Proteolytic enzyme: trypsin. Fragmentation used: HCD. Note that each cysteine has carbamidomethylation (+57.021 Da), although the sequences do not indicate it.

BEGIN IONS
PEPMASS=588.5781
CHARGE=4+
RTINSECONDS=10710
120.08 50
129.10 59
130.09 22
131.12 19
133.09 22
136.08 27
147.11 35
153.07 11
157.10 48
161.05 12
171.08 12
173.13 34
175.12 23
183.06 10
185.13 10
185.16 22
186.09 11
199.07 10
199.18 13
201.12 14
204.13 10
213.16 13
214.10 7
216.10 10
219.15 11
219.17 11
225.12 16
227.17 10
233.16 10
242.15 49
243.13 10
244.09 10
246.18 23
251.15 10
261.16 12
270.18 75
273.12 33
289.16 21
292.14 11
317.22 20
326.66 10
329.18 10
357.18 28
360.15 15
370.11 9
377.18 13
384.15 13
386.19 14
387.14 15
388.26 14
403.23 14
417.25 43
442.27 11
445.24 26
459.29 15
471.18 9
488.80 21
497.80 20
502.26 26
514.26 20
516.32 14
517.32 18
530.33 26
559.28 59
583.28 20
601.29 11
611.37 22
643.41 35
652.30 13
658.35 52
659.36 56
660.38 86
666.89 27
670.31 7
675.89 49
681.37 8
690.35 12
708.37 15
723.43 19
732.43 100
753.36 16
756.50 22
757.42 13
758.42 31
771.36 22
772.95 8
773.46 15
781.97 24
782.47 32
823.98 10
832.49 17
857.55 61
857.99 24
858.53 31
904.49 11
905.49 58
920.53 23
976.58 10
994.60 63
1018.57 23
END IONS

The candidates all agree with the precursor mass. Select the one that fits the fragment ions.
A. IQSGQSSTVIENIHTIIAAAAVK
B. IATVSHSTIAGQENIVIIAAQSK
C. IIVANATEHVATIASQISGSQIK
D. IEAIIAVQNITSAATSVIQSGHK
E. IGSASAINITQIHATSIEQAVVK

A (IQSGQSSTVIENIHTIIAAAAVK). Compare the matched b and y ions: 20 for A, 2 for B, 4 for C, 4 for D and 5 for E.

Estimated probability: 99%
Fragment matches: 147.11 (y1); 246.18 (y2); 317.22 (y3); 388.26 (y4); 459.29 (y5); 530.33 (y6); 643.41 (y7); 756.50 (y8); 857.55 (y9); 994.60 (y10); 497.80 (y10^2); 611.37 (y12^2); 675.89 (y13^2); 732.43 (y14^2); 781.97 (y15^2); 832.49 (y16^2); 242.15 (b2); 329.18 (b3); 514.26 (b5); 601.29 (b6); 129.10 (y1-H2O); 130.09 (y1-NH3); 442.27 (y5-NH3); 488.80 (y10-H2O^2); 666.89 (y13-H2O^2); 723.43 (y14-H2O^2); 823.98 (y16-NH3^2); 225.12 (b2-NH3); 583.28 (b6-H2O); 670.31 (b7-H2O); 771.36 (b8-H2O); 273.12 (int QSG); 357.18 (int IEN); 360.15 (int SGQS); 782.47 (y15^2 isotope)